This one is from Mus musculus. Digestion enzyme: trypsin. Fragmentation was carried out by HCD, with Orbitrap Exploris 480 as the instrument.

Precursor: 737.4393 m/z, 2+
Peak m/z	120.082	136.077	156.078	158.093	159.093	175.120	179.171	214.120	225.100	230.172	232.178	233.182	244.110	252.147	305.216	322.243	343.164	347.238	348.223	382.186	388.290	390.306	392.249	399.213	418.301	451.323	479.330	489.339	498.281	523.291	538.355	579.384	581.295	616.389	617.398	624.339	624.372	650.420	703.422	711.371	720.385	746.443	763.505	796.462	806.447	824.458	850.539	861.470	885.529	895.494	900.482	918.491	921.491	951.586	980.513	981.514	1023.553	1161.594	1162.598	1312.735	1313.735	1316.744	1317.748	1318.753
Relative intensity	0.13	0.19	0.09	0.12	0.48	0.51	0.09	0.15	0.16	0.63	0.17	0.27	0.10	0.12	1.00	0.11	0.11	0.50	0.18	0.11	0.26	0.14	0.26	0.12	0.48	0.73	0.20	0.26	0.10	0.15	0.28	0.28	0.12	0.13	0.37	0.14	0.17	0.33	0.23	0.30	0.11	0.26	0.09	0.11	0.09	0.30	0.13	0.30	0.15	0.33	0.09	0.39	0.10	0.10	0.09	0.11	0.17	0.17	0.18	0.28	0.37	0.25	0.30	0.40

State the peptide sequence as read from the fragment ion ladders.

The precursor sits at m/z 737.4393 with charge 2+, so the neutral mass is 1472.864 Da.

Series: y; read from: C-terminus; start: water plus a proton (19.018):
y1 451.323: +432.305 = K(+304.21)
y2 579.384: +128.061 = Q
y3 650.420: +71.036 = A
y4 763.505: +113.085 = L/I
y5 850.539: +87.034 = S
y6 951.586: +101.047 = T
Spacing between the final y ion and MH+: 522.29 = a gap that may be A + M(+15.99), or M + S, after taking off the terminal +304.21 (this step gives no order)

From a start of one proton (1.007), the b ions read from the N-terminal end:
b1 392.249: +391.242 = S with the terminal +304.21
b2 523.291: +131.042 = M
b3 624.339: +101.048 = T
b4 711.371: +87.032 = S
b5 824.458: +113.087 = L/I
b6 895.494: +71.036 = A
b7 1023.553: +128.059 = Q
How far from the last b ion to MH+ minus water? 432.31 = K(+304.21)

The match is [+304.2071]-SMTSLAQK[+304.2071] (calculated mass 1472.852 Da). The ladders do not distinguish L from I.

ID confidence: secure
Explained peaks:
| m/z | ion |
|---|---|
| 305.216 | whole tag |
| 451.323 | y1 |
| 650.420 | y3 |
| 895.494 | b6 |
| 824.458 | b5 |
| 711.371 | b4 |
| 579.384 | y2 |
| 392.249 | b1 |
| 1023.553 | b7 |
| 523.291 | b2 |
| 624.339 | b3 |
| 850.539 | y5 |
| 796.462 | a5 |
| 951.586 | y6 |
| 763.505 | y4 |
| 806.447 | b5-H2O |